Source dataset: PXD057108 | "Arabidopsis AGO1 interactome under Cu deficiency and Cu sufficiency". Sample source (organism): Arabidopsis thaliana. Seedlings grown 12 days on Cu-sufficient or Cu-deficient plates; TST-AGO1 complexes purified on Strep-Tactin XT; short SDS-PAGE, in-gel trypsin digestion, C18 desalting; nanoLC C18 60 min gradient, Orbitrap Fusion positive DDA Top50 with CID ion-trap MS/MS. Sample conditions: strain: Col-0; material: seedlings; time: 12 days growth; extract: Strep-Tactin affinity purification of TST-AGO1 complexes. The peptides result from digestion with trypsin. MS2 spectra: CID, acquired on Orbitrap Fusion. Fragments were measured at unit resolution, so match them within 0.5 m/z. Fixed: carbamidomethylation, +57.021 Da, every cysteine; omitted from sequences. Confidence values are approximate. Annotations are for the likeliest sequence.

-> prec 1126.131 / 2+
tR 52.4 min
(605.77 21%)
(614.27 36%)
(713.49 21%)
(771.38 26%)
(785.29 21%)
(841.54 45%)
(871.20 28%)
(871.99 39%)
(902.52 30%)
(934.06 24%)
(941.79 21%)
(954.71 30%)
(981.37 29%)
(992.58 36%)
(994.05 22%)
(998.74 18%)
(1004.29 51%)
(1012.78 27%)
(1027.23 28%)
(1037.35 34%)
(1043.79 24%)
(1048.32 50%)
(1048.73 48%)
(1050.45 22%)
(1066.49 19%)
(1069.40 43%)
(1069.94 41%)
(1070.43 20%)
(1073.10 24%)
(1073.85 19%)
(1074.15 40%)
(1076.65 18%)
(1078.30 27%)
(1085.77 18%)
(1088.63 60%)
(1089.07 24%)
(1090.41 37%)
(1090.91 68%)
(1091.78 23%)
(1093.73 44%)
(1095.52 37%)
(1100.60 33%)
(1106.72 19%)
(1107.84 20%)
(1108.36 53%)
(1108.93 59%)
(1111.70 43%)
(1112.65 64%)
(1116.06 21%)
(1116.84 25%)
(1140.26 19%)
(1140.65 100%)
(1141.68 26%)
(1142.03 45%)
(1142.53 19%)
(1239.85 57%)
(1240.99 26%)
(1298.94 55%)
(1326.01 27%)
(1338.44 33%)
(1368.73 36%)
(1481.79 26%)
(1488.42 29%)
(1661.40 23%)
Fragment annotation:
y(6)	614.27
y(7) +V	713.49
y(8) +K	841.54
y(10) +SD	1043.79
y(11) +P	1140.65
y(12) +V	1239.85
y(16)^2+	871.20
y(19)^2+ +PEQ	1048.32
b(7)	771.38
b(10) +IKV	1111.70
y(11) iso1	1141.68
y(12) iso1	1240.99
Best candidate: GVPEQMEIKVPSDKVGVIIGR
Estimated confidence: 0.90
Also possible: none in contention
Mods: none | Measured neutral mass: 2250.247 Da | Stretches of unproven order: G1-V2, P3-Q5, M6-E7, I8-K9, S12-D13, G16-R21